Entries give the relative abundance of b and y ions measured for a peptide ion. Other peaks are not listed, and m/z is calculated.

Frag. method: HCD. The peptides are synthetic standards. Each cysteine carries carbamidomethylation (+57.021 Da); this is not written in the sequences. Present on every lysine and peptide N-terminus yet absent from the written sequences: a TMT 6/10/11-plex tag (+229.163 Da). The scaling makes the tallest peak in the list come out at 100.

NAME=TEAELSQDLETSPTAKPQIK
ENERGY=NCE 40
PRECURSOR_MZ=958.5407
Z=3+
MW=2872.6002
m/e|abundance (%)|Annotation
331.218|16|b1
376.276|35|y1
460.260|39|b2
489.360|20|y2
531.298|29|b3
536.368|4|y5(2+)
571.887|3|y6(2+)
617.418|7|y3
622.411|1|y7(2+)
660.340|100|b4
670.937|10|y8(2+)
714.471|95|y4
764.977|2|y10(2+)
773.424|47|b5
860.456|22|b6
886.040|1|y12(2+)
988.515|7|b7
1071.729|6|y5
1080.575|2|b16(2+)
1103.542|50|b8
1142.766|3|y6
1216.626|9|b9
1243.814|2|y7
1340.867|6|y8
1345.668|10|b10
1427.899|1|y9
1446.716|3|b11
1528.946|1|y10
1533.748|2|b12

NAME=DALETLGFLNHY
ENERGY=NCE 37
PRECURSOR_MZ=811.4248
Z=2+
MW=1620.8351
m/e|abundance (%)|Annotation
182.081|4|y1
319.140|37|y2
345.197|15|b1
416.234|17|b2
433.183|11|y3
529.318|22|b3
546.267|4|y4
658.361|45|b4
693.336|2|y5
720.888|3|b11(2+)
750.357|4|y6
759.409|59|b5
863.441|2|y7
872.493|30|b6
929.514|100|b7
964.489|2|y8
1076.583|53|b8
1189.667|20|b9
1303.710|23|b10

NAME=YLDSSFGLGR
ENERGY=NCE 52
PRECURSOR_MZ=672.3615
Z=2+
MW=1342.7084
m/e|abundance (%)|Annotation
175.119|100|y1
232.140|20|y2
345.224|6|y3
393.234|80|b1
402.246|14|y4
506.318|28|b2
549.314|8|y5
621.345|82|b3
636.346|5|y6
708.377|29|b4
723.378|28|y7
795.409|18|b5
838.405|4|y8
942.477|3|b6
951.489|4|y9

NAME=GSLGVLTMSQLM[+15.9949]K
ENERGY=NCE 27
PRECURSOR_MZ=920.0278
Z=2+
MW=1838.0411
m/e|abundance (%)|Annotation
287.192|17|b1
374.224|33|b2
376.276|75|y1
487.308|58|b3
523.311|33|y2
544.329|42|b4
636.395|25|y3
643.398|100|b5
756.482|67|b6
764.454|17|y4
851.486|42|y5
857.529|42|b7
982.526|17|y6
988.570|33|b8
1075.602|17|b9
1083.574|33|y7
1196.658|33|y8
1203.661|8|b10
1316.745|17|b11
1352.748|8|y10

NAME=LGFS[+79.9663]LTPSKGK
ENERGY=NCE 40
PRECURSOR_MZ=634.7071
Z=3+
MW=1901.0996
m/e|abundance (%)|Annotation
343.254|50|b1
376.276|46|y1
395.781|8|y3(2+)
400.276|30|b2
433.297|32|y2
439.297|3|y4(2+)
487.824|100|y5(2+)
538.347|17|y6(2+)
547.344|21|b3
594.889|23|y7(2+)
877.587|4|y4
974.640|30|y5
1075.688|6|y6

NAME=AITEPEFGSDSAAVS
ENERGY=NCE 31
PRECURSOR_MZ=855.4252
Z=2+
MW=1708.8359
m/e|abundance (%)|Annotation
205.118|5|y2
301.207|13|b1
414.291|26|b2
515.339|10|b3
644.382|100|b4
741.434|4|b5
870.477|96|b6
1017.545|44|b7
1074.567|14|b8
1161.599|8|b9
1276.626|3|b10
1434.695|3|b12
1505.732|3|b13

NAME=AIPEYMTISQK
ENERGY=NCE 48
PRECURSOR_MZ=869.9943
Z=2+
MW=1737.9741
m/e|abundance (%)|Annotation
301.207|100|b1
376.276|12|y1
414.291|23|b2
504.334|5|y2
511.344|1|b3
591.366|11|y3
640.387|5|b4
704.450|3|y4
803.450|3|b5
805.498|1|y5
934.491|1|b6
936.539|2|y6

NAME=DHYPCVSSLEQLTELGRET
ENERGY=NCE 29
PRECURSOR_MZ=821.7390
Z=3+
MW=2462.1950
m/e|abundance (%)|Annotation
323.163|10|b3(2+)
345.197|13|b1
371.690|7|b4(2+)
405.209|5|y3
451.705|73|b5(2+)
462.231|45|y4
482.256|39|b2
501.239|40|b6(2+)
544.755|27|b7(2+)
575.315|33|y5
588.271|28|b8(2+)
644.813|18|b9(2+)
645.319|100|b3
704.357|37|y6
709.335|50|b10(2+)
773.364|61|b11(2+)
805.405|85|y7
829.906|17|b12(2+)
902.403|8|b5
909.949|6|y16(2+)
918.489|46|y8
944.951|6|b14(2+)
1001.471|15|b6
1046.548|40|y9
1088.503|5|b7
1175.590|40|y10
1288.674|18|y11
1375.706|12|y12
1417.662|6|b10
1462.738|16|y13
1561.807|4|y14

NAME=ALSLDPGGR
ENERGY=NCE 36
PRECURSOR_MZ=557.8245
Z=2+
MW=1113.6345
m/e|abundance (%)|Annotation
175.119|5|y1
301.207|8|b1
386.215|100|y4
414.291|6|b2
501.323|6|b3
614.407|4|b4
729.434|57|b5
814.442|1|y8

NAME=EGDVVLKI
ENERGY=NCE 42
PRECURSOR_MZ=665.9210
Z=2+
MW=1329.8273
m/e|abundance (%)|Annotation
359.213|18|b1
416.234|6|b2
489.360|32|y2
531.261|100|b3
600.374|10|b7(2+)
602.444|24|y3
630.330|48|b4
701.512|11|y4
729.398|42|b5
800.581|12|y5
842.482|19|b6
915.608|2|y6
972.629|6|y7

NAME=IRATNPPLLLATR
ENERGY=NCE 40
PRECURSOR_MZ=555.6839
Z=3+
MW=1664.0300
m/e|abundance (%)|Annotation
175.119|59|y1
250.181|15|b2(2+)
276.167|8|y2
285.700|3|b3(2+)
336.224|8|b4(2+)
343.254|14|b1
347.204|20|y3
392.258|14|y7(2+)
393.245|58|b5(2+)
440.784|34|y8(2+)
441.772|81|b6(2+)
460.288|32|y4
490.298|43|b7(2+)
546.840|87|b8(2+)
570.393|3|b3
573.372|54|y5
603.382|71|b9(2+)
659.924|16|b10(2+)
661.899|3|y12(2+)
671.440|9|b4
686.456|39|y6
695.443|5|b11(2+)
783.509|100|y7
785.483|45|b5
880.561|55|y8
994.604|5|y9
1092.673|7|b8
1095.652|4|y10
1166.689|3|y11
1205.757|4|b9

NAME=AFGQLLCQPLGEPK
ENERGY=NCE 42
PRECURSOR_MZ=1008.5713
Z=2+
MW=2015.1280
m/e|abundance (%)|Annotation
301.207|50|b1
376.276|21|y1
448.276|20|b2
473.328|100|y2
505.297|20|b3
602.371|2|y3
633.356|49|b4
659.393|9|y4
746.440|25|b5
772.477|2|y5
859.524|11|b6
869.529|9|y6
1019.555|5|b7
1147.613|3|b8

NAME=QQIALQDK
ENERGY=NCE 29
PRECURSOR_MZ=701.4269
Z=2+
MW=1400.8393
m/e|abundance (%)|Annotation
358.229|37|b1
376.276|100|y1
486.287|36|b2
491.303|7|y2
599.371|38|b3
619.361|18|y3
670.409|30|b4
732.445|27|y4
783.493|27|b5
803.482|40|y5
911.551|13|b6
916.567|20|y6
1026.578|83|b7
1044.625|40|y7